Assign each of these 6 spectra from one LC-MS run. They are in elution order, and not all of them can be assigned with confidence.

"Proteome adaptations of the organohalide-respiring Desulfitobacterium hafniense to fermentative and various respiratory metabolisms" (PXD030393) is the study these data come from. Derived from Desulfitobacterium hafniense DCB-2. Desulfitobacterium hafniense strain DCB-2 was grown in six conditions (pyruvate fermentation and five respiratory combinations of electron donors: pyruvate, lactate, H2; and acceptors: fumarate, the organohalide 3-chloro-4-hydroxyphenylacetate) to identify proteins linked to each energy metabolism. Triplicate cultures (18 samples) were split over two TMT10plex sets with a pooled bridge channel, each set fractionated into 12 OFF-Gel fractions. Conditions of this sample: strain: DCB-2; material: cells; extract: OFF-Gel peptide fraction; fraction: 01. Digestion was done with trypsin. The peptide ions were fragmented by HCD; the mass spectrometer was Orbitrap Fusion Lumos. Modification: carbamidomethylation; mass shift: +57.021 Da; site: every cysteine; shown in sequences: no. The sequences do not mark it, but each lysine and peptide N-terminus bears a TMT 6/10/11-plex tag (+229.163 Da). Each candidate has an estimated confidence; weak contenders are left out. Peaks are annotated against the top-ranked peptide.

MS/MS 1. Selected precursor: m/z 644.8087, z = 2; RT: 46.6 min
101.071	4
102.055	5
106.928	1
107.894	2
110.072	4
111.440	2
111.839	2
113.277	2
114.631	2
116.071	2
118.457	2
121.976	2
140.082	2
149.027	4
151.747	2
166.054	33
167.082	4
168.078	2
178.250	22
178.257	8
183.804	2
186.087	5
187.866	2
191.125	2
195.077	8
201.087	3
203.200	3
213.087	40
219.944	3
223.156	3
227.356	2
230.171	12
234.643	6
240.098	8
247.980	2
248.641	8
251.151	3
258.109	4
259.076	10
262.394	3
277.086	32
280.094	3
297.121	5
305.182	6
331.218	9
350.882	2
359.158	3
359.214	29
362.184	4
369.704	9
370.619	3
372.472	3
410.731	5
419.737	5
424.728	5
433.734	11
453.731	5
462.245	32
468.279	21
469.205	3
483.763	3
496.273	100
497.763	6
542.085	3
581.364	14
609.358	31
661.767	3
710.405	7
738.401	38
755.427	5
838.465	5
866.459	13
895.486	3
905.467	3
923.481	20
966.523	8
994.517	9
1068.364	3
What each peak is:
166.054,y1
359.214,b1
496.273,b2
609.358,b3
738.401,b4
369.704,b4(2+)
866.459,b5
433.734,b5(2+)
923.481,b6
462.245,b6(2+)
994.517,b7
497.763,b7(2+)
277.086,y2-H2O
359.158,y4-CH4SO
424.728,b5-H2O(2+)
905.467,b6-H2O
453.731,b6-NH3(2+)
331.218,a1
468.279,a2
581.364,a3
710.405,a4
838.465,a5
895.486,a6
966.523,a7
186.087,int QG
201.087,int AE
223.156,int HI-CO
240.098,int EQ-H2O
251.151,int HI
258.109,int EQ
101.071,imm. Q
102.055,imm. E
110.072,imm. H
230.171,cleaved tag
Match: EHIEQGAEM[+15.9949]
Reliability: confident
Formula: C50[13C]4H86N13[15N]O20S | Explained intensity: 70% | Cleavage: one end was not made by the enzyme

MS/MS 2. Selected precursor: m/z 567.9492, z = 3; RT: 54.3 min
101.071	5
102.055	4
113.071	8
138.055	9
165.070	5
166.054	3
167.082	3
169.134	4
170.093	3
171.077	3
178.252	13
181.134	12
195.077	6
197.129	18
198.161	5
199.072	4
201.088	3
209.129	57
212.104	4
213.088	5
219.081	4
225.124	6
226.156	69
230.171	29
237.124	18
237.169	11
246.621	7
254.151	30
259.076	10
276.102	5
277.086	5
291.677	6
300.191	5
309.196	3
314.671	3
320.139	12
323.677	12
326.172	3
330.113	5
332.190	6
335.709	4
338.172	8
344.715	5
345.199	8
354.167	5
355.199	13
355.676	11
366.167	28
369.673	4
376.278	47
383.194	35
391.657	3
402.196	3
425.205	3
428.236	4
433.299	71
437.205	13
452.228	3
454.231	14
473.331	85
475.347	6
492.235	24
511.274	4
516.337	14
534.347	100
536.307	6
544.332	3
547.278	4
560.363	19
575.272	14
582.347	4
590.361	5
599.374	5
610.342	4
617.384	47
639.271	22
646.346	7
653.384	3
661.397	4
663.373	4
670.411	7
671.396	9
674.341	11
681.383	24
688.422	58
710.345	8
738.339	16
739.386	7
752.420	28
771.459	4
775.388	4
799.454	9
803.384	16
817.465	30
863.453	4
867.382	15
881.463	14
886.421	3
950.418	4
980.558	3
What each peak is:
376.278,y1
473.331,y2
237.169,y2(2+)
560.363,y3
688.422,y4
344.715,y4(2+)
345.199,b1
639.271,b3
738.339,b4
867.382,b5
670.411,y4-H2O
671.396,y4-NH3
335.709,y4-H2O(2+)
771.459,y5-CH4SO
950.418,b6-CH4SO
710.345,a4
101.071,imm. Q
102.055,imm. E
230.171,cleaved tag
Match: DMM[+31.9898]VEM[+15.9949]QSPK
Reliability: possible
Next best: DM[+31.9898]MVEM[+15.9949]QSPK (unlikely)
Localization is not certain.

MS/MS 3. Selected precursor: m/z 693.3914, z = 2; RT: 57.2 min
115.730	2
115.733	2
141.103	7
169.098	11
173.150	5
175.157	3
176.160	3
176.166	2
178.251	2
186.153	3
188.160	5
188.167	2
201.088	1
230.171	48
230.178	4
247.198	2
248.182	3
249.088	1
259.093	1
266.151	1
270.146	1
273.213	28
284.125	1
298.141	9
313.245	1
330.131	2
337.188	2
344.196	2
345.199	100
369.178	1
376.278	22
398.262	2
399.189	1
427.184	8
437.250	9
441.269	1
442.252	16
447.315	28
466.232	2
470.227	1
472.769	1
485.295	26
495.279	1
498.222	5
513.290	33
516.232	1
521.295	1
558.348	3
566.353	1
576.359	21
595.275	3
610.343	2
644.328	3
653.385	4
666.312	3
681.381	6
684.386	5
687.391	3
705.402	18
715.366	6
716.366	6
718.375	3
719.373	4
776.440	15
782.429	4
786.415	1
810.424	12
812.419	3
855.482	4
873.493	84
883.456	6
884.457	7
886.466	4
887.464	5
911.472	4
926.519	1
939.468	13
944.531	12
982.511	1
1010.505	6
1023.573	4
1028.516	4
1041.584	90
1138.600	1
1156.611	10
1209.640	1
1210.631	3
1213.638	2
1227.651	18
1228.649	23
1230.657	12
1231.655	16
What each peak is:
376.278,y1
447.315,y2
576.359,y3
705.402,y4
776.440,y5
873.493,y6
437.250,y6(2+)
944.531,y7
472.769,y7(2+)
1041.584,y8
521.295,y8(2+)
345.199,b1
442.252,b2
513.290,b3
610.343,b4
681.381,b5
810.424,b6
939.468,b7
1010.505,b8
558.348,y3-H2O
687.391,y4-H2O
344.196,y4-H2O(2+)
855.482,y6-H2O
926.519,y7-H2O
1023.573,y8-H2O
495.279,b3-H2O
485.295,a3
653.385,a5
782.429,a6
911.472,a7
982.511,a8
684.386,precursor-H2O(2+)
141.103,int PA-CO
169.098,int PA
201.088,int AQ[+0.9840]
259.093,int Q[+0.9840]E
266.151,int PAP
298.141,int PAQ[+0.9840]
330.131,int AQ[+0.9840]E
337.188,int PAPA
369.178,int APAQ[+0.9840]
427.184,int PAQ[+0.9840]E
466.232,int PAPAQ[+0.9840]
498.222,int PAQ[+0.9840]EA
595.275,int PAPAQ[+0.9840]E
230.171,cleaved tag
Match: DPAPAQ[+0.9840]EAK
Reliability: confident
Formula: C55[13C]8H102N12[15N]2O20 | Explained intensity: 75%

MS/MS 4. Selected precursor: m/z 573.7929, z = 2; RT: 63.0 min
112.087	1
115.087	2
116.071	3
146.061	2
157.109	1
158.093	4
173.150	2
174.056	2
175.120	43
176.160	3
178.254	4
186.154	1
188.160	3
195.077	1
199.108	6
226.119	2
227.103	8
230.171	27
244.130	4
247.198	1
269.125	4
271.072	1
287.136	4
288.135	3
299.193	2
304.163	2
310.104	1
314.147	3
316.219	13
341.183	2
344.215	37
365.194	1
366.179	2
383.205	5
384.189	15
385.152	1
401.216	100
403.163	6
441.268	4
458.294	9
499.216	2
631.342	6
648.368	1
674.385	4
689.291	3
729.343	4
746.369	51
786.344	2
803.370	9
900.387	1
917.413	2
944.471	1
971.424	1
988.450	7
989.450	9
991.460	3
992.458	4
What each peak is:
175.120,y1
304.163,y2
401.216,y3
803.370,y6
344.215,b1
441.268,b2
631.342,b3
746.369,b4
157.109,y1-H2O
158.093,y1-NH3
287.136,y2-NH3
383.205,y3-H2O
384.189,y3-NH3
499.216,y4-NH3
689.291,y5-NH3
786.344,y6-NH3
729.343,b4-NH3
316.219,a1
199.108,int PE-CO
227.103,int PE
288.135,int PW[+3.9949]
403.163,int PW[+3.9949]D
112.087,imm. R-NH3
230.171,cleaved tag
Match: NPW[+3.9949]DPER
Reliability: probable
Formula: C47[13C]4H76N13[15N]O16 | Explained intensity: 79%

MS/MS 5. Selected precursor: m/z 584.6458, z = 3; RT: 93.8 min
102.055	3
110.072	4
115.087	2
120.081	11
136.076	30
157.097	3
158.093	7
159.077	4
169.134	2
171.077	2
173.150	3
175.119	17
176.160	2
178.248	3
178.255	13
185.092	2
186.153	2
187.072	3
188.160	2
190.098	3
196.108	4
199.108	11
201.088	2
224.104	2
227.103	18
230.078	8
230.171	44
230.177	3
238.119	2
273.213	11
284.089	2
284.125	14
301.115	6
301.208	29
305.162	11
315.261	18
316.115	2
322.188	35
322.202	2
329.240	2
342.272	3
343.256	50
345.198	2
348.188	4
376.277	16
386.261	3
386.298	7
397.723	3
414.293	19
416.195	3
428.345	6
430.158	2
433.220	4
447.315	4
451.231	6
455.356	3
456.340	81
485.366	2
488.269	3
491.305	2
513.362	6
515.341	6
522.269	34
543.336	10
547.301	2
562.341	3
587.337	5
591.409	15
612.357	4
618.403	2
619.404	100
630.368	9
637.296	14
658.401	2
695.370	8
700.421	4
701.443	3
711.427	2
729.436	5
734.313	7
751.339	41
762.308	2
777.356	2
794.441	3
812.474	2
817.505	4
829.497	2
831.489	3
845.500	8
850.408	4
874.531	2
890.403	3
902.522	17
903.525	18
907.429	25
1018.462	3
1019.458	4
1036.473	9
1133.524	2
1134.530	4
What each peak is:
175.119,y1
322.188,y2
451.231,y3
522.269,y4
637.296,y5
751.339,y6
850.408,y7
907.429,y8
1036.473,y9
1133.524,y10
343.256,b1
456.340,b2
619.404,b3
845.500,b5
902.522,b6
158.093,y1-NH3
305.162,y2-NH3
433.220,y3-H2O
734.313,y6-NH3
890.403,y8-NH3
1018.462,y9-H2O
315.261,a1
428.345,a2
591.409,a3
817.505,a5
874.531,a6
157.097,int GV
159.077,int EG-CO
187.072,int EG
199.108,int PE-CO
201.088,int AE
227.103,int PE
230.078,int ND
284.125,int PEG
301.115,int NDA
316.115,int DAE
430.158,int NDAE
102.055,imm. E
120.081,imm. F
136.076,imm. Y
230.171,cleaved tag
903.525,b6 13C
Match: ILYPEGVNDAEFR
Reliability: confident
Formula: C77[13C]4H123N18[15N]O24 | Explained intensity: 73% | Cleavage: one end was not made by the enzyme

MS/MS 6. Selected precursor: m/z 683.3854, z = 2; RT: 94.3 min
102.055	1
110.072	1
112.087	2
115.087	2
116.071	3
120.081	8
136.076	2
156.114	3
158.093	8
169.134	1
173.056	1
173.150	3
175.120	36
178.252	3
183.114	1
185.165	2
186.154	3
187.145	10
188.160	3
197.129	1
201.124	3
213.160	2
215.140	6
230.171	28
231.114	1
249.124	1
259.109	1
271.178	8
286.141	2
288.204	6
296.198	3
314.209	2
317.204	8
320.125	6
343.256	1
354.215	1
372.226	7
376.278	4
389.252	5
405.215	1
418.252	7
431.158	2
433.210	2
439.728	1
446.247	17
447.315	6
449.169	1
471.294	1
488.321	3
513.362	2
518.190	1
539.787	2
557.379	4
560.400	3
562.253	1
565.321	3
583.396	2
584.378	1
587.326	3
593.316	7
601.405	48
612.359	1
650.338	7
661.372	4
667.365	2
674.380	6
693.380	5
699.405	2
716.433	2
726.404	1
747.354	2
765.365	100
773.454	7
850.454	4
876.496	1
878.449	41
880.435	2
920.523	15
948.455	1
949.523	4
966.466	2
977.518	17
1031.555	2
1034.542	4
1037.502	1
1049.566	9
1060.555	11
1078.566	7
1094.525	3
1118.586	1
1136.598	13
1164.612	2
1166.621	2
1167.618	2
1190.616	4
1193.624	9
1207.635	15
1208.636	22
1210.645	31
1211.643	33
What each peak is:
175.120,y1
288.204,y2
389.252,y3
488.321,y4
601.405,y5
716.433,y6
773.454,y7
920.523,y8
1049.566,y9
317.204,b1
446.247,b2
593.316,b3
650.338,b4
765.365,b5
878.449,b6
977.518,b7
1078.566,b8
158.093,y1-NH3
271.178,y2-NH3
372.226,y3-NH3
471.294,y4-NH3
583.396,y5-H2O
584.378,y5-NH3
699.405,y6-NH3
1031.555,y9-H2O
747.354,b5-H2O
1060.555,b8-H2O
418.252,a2
565.321,a3
850.454,a6
949.523,a7
674.380,precursor-H2O(2+)
173.056,int GD
183.114,int VT-H2O
185.165,int LV-CO
187.145,int TL-CO
197.129,int TL-H2O
201.124,int VT
213.160,int LV
215.140,int TL
286.141,int GDL
296.198,int LVT-H2O
314.209,int LVT
320.125,int FGD
433.210,int FGDL
449.169,int EFGD
102.055,imm. E
112.087,imm. R-NH3
120.081,imm. F
230.171,cleaved tag
Match: SEFGDLVTLR
Reliability: confident
Formula: C58[13C]4H101N14[15N]O19 | Explained intensity: 68% | Cleavage: one end was not made by the enzyme